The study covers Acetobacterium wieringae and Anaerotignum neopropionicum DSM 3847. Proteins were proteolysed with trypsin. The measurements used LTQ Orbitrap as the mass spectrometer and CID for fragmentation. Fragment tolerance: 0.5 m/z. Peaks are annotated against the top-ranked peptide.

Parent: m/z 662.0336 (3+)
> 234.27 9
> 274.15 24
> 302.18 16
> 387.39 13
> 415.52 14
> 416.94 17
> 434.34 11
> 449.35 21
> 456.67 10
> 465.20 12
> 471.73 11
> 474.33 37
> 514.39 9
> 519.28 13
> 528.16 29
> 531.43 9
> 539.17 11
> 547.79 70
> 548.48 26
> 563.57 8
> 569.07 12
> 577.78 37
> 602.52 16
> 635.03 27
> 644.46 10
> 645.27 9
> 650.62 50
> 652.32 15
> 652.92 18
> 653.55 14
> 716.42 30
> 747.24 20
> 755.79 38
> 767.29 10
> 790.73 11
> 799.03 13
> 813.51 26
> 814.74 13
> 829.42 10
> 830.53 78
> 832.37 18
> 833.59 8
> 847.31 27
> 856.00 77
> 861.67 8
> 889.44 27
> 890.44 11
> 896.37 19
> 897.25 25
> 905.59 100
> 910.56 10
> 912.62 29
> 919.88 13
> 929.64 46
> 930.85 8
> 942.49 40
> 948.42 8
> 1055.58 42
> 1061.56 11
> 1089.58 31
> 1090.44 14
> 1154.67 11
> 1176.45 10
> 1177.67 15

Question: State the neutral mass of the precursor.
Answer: It comes to 1983.079 Da, via (m/z − 1.00728) × 3.

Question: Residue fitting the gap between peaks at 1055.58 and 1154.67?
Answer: Gap of 99.09 observed, consistent with residue mass 99.07 for valine (V).

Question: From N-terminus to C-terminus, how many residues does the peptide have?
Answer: Number of residues: 18.

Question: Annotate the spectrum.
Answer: y2 (274.15) | y3 (387.39) | y4 (474.33) | y5 (602.52) | y6 (716.42) | y7 (830.53) | y8 (929.64) | b8 (829.42) | b9 (942.49) | b9(2+) (471.73) | b10 (1055.58) | b11 (1154.67) | b11(2+) (577.78) | b12(2+) (635.03) | b14(2+) (755.79) | b16(2+) (856.00) | b17(2+) (905.59) | b10-H2O(2+) (519.28)

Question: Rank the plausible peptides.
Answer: KTDGLNAELIVNNQSIVR
How sure: 99%

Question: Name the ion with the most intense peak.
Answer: Ion: b17(2+). m/z: 905.59. Corresponds to the first 17 residues (KTDGLNAELIVNNQSIV), charge 2+.

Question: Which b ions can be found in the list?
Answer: b8, b9, b10, b11, b12, b14, b16 and b17.

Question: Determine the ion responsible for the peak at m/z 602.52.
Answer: m/z 602.52 is assigned as y5, that is, the last 5 residues (QSIVR), charge 1+.

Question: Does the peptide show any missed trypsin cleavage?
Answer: 1 (after K1).